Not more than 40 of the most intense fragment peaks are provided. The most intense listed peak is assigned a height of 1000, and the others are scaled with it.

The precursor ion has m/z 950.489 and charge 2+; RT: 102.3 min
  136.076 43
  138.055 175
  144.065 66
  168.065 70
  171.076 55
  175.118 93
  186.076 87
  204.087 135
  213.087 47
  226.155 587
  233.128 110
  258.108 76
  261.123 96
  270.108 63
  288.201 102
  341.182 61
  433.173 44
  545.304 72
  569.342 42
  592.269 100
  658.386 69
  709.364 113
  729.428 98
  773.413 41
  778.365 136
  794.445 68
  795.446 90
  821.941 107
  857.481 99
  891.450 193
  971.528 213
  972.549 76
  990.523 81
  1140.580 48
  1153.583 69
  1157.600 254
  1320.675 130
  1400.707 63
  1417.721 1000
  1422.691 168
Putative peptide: AADPKPYWNQALQELR, probability 99%
Formula: C86H130N24O25
Calculated monoisotopic mass: 1898.9639 Da
Explained intensity: 67%
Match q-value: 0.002
Protein: Fibroblast growth factor-binding protein 2 (FGFBP2, Q9BYJ0)
Species: Homo sapiens
Neutral mass: 1898.963 Da
Peptide ends: one end was not made by the enzyme
Explained peaks:
  136.076 43 <Imm-Y>
  138.055 175 <?>
  144.065 66 <?>
  168.065 70 <?>
  171.076 55 <?>
  175.118 93 <y1>
  186.076 87 <?>
  204.087 135 <?>
  213.087 47 <internal DP>
  226.155 587 <internal PK>
  233.128 110 <internal PY-28>
  258.108 76 <b3>
  261.123 96 <internal PY>
  270.108 63 <?>
  288.201 102 <y2>
  341.182 61 <internal DPK>
  433.173 44 <?>
  545.304 72 <y4>
  569.342 42 <?>
  592.269 100 <?>
  658.386 69 <y5>
  709.364 113 <y11^2>
  729.428 98 <y6>
  773.413 41 <y12^2>
  778.365 136 <?>
  794.445 68 <?>
  795.446 90 <?>
  821.941 107 <y13^2>
  857.481 99 <y7>
  891.450 193 <?>
  971.528 213 <y8>
  972.549 76 <?>
  990.523 81 <?>
  1140.580 48 <y9-17>
  1153.583 69 <?>
  1157.600 254 <y9>
  1320.675 130 <y10>
  1400.707 63 <y11-17>
  1417.721 1000 <y11>
  1422.691 168 <?>

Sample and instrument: Source species: Homo sapiens. Cartilage proteins digested with trypsin; peptides trapped and separated on a PepMap C18 nano column (180 min acetonitrile gradient), Q Exactive positive mode DDA top-10; label-free quantification in Proteome Discoverer 2.2. Experimental condition: material: cartilage tissue; clinical group: osteoarthritis; extract: tryptic peptide digest. Proteins were subjected to digestion with trypsin. Note that the data were acquired on Q Exactive with HCD fragmentation.